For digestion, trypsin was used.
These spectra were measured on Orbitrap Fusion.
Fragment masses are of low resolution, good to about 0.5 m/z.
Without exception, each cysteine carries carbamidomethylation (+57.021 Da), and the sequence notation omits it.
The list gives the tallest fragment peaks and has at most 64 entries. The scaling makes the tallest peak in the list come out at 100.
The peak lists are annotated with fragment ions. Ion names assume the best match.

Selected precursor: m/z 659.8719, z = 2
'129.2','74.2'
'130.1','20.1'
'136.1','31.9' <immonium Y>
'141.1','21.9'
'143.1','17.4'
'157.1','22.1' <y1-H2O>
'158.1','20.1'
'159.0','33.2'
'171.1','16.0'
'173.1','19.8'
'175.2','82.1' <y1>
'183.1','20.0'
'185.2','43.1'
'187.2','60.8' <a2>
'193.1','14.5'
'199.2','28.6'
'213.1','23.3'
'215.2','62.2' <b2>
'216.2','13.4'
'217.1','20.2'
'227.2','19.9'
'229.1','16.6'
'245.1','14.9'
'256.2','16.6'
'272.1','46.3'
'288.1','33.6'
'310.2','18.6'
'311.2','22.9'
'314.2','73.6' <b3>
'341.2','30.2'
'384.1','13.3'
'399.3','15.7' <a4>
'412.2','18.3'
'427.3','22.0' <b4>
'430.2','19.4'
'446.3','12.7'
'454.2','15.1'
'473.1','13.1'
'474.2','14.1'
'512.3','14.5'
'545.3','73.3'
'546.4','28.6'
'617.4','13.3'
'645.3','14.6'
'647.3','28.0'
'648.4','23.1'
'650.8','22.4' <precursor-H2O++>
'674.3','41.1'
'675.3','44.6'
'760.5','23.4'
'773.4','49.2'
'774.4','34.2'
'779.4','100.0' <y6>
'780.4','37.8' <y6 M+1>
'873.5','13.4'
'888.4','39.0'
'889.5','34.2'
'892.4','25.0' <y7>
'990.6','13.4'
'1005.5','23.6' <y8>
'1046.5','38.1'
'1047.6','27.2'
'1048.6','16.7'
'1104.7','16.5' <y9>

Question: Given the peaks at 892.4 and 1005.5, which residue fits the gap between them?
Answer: The spacing comes out at 113.1. That corresponds to leucine or isoleucine (L/I), residue mass 113.1.

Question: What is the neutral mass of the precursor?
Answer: Applying (m/z − 1.00728) × 2 yields 1317.729 Da.

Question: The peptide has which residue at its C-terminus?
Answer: Arginine, R.

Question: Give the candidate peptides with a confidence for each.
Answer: TLVIIPTYNER
Confidence in the match: confident

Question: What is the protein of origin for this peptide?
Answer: Polyprenol monophosphomannose synthase (ppm1, A0QZ12), residues 24 to 34.